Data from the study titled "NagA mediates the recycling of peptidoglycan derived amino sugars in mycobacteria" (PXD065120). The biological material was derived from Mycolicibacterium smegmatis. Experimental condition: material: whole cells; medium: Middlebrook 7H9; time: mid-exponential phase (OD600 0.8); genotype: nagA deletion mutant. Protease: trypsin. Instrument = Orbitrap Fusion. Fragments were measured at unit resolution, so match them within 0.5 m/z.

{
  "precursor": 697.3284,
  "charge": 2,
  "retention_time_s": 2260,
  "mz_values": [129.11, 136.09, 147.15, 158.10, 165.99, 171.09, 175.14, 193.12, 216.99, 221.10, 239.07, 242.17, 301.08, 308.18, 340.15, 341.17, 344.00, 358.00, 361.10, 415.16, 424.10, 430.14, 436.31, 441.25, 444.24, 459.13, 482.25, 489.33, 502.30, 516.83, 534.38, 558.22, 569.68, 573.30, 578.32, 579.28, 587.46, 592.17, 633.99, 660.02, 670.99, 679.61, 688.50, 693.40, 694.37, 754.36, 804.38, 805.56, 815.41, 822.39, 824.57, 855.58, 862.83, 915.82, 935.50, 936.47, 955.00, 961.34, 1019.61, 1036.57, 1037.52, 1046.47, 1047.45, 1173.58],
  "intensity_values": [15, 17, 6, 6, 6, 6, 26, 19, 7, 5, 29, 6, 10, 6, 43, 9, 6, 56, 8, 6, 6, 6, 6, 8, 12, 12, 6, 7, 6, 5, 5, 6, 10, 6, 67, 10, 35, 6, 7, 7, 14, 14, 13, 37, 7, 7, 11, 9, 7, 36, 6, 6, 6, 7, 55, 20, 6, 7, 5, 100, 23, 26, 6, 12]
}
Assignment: GYHTLENAFGER - 99%
Modifications: none
Mass error: +0.0 ppm
Explained intensity: 66%
Source protein: 3-hydroxybutyryl-CoA dehydrogenase (MSMEG_6791, A0R761)
Precursor neutral mass: 1392.642 Da
Peaks accounted for:
immonium Y	136.09
y1-17	158.10
y1	175.14
a2	193.12
b2	221.10
b3-18	340.15
b3	358.00
y3	361.10
b4-18	441.25
b4	459.13
y10-18(2+)	578.32
y5	579.28
y10(2+)	587.46
prec-18(2+)	688.50
y6	693.40
y6 13C	694.37
y7-18	804.38
b7	815.41
y7	822.39
y8	935.50
y8 13C	936.47
y9	1036.57
y9 13C	1037.52
y10	1173.58